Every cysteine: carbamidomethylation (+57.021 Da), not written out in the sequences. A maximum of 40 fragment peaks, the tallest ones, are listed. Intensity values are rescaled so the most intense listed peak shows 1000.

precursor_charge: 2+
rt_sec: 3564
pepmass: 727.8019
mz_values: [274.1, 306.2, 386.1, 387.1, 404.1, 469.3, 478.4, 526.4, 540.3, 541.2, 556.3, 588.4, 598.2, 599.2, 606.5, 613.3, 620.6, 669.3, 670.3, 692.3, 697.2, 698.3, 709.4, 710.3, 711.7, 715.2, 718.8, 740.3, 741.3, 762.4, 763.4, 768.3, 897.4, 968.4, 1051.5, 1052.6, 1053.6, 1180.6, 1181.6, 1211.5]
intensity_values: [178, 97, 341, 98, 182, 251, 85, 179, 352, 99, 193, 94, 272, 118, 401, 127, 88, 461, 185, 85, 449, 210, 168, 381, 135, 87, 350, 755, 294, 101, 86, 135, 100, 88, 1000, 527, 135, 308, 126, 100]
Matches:
- ENCPDVAEAYMR: very strong, 99%
Calculated monoisotopic mass: 1453.5966 Da | Explained intensity: 71% | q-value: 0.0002 | From protein: Social gliding motility protein Tgl (tgl, Q1D7T6) | Residues: 199-210 | Organism: Myxococcus xanthus | Residues whose order the peaks leave open: E1-N2, P4-V6, M11-R12
Fragment ions: 306.2 -> y2; 386.1 -> b3-H2O; 404.1 -> b3; 469.3 -> y3; 526.4 -> y9 2+; 540.3 -> y4; 541.2 -> y4 13C; 598.2 -> b5-H2O; 606.5 -> y10 2+; 669.3 -> y5; 670.3 -> y5 13C; 697.2 -> b6-H2O; 715.2 -> b6; 718.8 -> p-H2O 2+; 740.3 -> y6; 741.3 -> y6 13C; 768.3 -> b7-H2O; 897.4 -> b8-H2O; 968.4 -> b9-H2O; 1051.5 -> y9; 1052.6 -> y9 13C; 1211.5 -> y10

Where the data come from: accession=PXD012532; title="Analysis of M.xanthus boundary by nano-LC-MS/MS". Taxon: Myxococcus xanthus DK 1622. Recorded for this sample: strain: DK1622; material: colony cells from interaction zone; medium: CTT agar (1.5%); pairing: wild type with wild type (non-boundary); genotype: wild type. Proteins were proteolysed with trypsin. Instrument and fragmentation method: LTQ Orbitrap Velos, CID. The fragment scans are low resolution (about ±0.5 m/z).